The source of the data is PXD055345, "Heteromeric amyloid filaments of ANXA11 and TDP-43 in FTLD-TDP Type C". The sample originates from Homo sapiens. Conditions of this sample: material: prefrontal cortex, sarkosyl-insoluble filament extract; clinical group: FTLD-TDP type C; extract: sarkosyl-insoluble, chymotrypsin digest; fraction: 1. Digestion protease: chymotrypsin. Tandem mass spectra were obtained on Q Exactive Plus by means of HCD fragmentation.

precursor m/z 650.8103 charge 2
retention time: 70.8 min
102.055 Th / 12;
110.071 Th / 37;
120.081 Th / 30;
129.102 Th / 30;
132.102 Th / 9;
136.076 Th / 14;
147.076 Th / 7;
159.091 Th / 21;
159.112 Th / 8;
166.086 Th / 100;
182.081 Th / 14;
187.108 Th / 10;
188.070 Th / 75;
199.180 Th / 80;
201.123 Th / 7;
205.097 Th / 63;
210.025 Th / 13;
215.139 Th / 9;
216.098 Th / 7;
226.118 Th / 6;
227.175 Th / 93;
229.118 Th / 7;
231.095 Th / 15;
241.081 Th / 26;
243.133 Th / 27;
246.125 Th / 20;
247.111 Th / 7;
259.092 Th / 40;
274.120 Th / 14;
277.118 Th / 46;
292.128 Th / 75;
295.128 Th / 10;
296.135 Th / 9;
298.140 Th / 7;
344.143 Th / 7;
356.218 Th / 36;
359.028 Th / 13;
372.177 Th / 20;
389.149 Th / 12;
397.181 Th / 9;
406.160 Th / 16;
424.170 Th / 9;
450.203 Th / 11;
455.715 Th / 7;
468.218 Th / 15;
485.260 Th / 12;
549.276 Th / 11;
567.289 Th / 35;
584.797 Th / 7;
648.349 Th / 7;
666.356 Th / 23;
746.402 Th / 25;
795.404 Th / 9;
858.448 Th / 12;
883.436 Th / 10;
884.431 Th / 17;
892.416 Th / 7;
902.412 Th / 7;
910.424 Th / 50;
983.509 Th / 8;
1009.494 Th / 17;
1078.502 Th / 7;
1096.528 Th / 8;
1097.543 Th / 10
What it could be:
1. TGHTAVVEDVSW - near certain
Mods: none
Chemical formula: C57H85N15O20
Monoisotopic mass: 1299.6095 Da
Backbone bonds with an ion: 9 of 11
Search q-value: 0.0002
Protein: Histone-binding protein RBBP4 (RBBP4, Q09028)
Precursor neutral mass: 1299.606 Da
Assigned peaks: y1+ = 205.10, y2+ = 292.13, b3+ = 296.14, b4+ = 397.18, b5+ = 468.22, b6+ = 567.29, b7+ = 666.36, b8+ = 795.40, b9+ = 910.42, b9++ = 455.72, b10+ = 1009.49, b11+ = 1096.53, y2-H2O+ = 274.12, b6-H2O+ = 549.28, b7-H2O+ = 648.35, b9-H2O+ = 892.42, internal-VED = 344.14, immonium E = 102.06, immonium H = 110.07, immonium W = 159.09